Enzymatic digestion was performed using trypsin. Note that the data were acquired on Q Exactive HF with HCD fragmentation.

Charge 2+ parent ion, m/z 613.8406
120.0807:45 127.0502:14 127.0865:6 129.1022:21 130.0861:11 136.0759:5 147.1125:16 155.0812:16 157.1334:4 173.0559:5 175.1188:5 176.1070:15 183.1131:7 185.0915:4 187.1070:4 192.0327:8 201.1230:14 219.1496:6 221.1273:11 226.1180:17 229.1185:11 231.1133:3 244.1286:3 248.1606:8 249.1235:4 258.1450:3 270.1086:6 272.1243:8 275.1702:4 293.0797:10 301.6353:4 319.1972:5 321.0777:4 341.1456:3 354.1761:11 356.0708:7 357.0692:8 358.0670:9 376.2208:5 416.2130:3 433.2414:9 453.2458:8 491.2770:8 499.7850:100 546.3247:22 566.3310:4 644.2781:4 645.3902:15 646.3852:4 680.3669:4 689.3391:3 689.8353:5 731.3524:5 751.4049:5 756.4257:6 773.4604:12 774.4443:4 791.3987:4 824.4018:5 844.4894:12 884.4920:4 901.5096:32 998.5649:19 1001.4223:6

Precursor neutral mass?
That works out to 1225.667 Da: (m/z − 1.00728) × 2.

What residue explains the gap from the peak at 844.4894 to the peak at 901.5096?
Here the gap is 57.0202, a match for glycine (G) with its residue mass of 57.0215.

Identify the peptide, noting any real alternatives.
{"IDPGAQVLNATK": "99%"}

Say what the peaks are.
127.0865 int(PG-CO); 129.1022 y1-H2O; 130.0861 y1-NH3; 147.1125 y1; 155.0812 int(PG); 201.1230 a2; 226.1180 int(PGA); 229.1185 b2; 248.1606 y2; 270.1086 int(DPG); 319.1972 y3; 341.1456 int(DPGA); 354.1761 int(PGAQ); 416.2130 y4-NH3; 433.2414 y4; 453.2458 int(PGAQV); 491.2770 y10-NH3 2+; 499.7850 y10 2+; 546.3247 y5; 566.3310 int(PGAQVL); 645.3902 y6; 756.4257 y7-NH3; 844.4894 y8; 884.4920 y9-NH3; 901.5096 y9; 998.5649 y10

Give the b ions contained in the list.
b2.

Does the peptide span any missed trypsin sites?
Count: 0.

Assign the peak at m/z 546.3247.
m/z 546.3247 is due to y5, that is, the last 5 residues (LNATK), charge 1+.

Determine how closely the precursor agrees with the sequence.
The calculated m/z comes out at 613.8406, for an error of 0.0 ppm.